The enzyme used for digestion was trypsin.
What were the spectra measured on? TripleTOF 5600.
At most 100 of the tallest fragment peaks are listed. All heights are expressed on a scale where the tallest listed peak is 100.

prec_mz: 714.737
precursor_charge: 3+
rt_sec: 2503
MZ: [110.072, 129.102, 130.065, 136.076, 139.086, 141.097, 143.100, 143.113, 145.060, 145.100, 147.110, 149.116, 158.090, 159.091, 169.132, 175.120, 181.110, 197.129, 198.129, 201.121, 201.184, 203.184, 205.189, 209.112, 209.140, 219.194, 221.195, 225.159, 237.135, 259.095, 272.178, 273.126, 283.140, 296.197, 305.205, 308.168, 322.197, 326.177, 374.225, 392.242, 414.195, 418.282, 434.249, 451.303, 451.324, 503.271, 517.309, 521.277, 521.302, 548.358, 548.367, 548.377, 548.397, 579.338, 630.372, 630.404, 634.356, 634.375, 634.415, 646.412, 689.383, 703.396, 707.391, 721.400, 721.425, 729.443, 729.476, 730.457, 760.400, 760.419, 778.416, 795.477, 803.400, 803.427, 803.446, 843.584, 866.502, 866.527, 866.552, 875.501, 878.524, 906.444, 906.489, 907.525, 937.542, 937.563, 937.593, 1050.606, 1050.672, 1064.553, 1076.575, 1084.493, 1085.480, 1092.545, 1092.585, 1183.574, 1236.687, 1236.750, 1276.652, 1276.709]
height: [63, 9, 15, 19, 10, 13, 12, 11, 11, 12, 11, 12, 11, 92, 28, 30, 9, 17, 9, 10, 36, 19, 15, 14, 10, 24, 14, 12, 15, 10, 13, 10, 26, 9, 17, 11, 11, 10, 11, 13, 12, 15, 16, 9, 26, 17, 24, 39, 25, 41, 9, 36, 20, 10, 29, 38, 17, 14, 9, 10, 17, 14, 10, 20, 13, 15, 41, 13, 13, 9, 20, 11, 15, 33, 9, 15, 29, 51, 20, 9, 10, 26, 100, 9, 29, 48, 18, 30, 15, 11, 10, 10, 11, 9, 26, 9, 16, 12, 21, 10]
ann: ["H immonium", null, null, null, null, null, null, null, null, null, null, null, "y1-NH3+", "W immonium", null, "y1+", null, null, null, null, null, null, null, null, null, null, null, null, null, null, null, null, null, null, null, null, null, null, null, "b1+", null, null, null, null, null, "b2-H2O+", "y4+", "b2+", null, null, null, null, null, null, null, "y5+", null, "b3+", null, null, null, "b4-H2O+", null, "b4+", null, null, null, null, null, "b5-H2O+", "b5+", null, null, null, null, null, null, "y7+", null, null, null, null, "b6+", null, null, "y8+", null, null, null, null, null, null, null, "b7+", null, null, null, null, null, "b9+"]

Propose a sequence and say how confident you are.
(itraq8)-SELSGQWLAHVIQTIR, probability 99%

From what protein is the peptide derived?
Exocyst complex component 2 (EXOC2, A0ABI8A8Z5), residues 541 to 556.